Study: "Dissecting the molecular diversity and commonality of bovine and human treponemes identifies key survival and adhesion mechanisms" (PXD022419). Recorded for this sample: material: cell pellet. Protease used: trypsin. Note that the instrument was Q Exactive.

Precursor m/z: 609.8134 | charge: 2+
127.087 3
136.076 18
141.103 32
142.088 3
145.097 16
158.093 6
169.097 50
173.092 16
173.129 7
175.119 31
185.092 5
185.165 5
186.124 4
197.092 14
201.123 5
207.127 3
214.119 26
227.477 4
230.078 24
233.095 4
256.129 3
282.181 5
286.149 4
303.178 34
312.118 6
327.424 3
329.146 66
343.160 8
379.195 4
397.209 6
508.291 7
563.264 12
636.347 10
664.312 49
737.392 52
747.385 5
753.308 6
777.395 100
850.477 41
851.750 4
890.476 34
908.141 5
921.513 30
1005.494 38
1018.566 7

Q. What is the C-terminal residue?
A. Arginine, written R.

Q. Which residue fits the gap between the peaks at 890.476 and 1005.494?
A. That is a gap of 115.018, so it matches aspartate (D) (residue mass 115.027).

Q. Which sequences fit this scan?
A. VNDILTMEQR (0.99)

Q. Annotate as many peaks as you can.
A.
mz,ion
175.119,y1
303.178,y2
563.264,y4
664.312,y5
777.395,y6
890.476,y7
1005.494,y8
214.119,b2
329.146,b3
158.093,y1-NH3
286.149,y2-NH3
197.092,b2-NH3
312.118,b3-NH3
186.124,a2
230.078,internal ND
233.095,internal TM
343.160,internal NDI

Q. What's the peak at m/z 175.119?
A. The m/z 175.119 peak is y1, meaning the last residue (R), charge 1+.